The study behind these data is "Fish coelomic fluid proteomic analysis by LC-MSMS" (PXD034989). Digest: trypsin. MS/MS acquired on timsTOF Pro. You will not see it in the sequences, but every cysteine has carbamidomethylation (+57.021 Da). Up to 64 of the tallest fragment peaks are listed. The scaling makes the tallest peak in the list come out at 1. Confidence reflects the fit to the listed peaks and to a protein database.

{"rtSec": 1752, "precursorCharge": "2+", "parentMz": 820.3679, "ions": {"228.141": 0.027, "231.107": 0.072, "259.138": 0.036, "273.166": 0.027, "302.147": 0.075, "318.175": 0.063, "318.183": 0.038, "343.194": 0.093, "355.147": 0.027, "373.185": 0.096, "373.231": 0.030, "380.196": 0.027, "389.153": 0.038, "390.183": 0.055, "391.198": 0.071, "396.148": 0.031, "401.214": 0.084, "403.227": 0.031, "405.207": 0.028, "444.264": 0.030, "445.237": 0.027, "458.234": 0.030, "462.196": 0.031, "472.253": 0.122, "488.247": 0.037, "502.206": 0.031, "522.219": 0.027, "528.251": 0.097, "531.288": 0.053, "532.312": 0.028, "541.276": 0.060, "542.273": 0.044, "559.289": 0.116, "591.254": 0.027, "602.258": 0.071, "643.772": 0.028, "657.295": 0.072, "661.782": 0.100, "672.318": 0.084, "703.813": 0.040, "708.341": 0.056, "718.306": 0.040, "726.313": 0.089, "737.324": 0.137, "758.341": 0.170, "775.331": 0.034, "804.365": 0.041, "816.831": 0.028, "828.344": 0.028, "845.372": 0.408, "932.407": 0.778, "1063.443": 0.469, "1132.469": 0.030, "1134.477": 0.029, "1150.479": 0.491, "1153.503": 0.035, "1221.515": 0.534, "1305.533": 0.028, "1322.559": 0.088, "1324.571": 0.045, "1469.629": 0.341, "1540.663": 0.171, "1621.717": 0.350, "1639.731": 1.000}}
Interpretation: VAFTASMSSTEDTHR [very high, 99%]
Modified residues: none; Formula: C67H106N20O26S; Error: -5.8 ppm; Explained intensity: 72%; Observed mass: 1638.721 Da; Order not shown by the fragments: D12-R15
Assignments:
ion	m/z
precursor+	1639.731
y8+	932.407
y11+	1221.515
y10+	1150.479
y9+	1063.443
y7+	845.372
y13+	1469.629
y14+	1540.663
y6+	758.341
b5-H2O+	472.253
b6-H2O+	559.289
y12++	661.782
y4+	528.251
y13-H2O++	726.313
y12+	1322.559
b4-H2O+	401.214
y5+	657.295
internal AFTA	391.198
y11-H2O++	602.258
b7+	708.341
b3+	318.183
y10-H2O+	1132.469
y12-NH3+	1305.533
y7-NH3+	828.344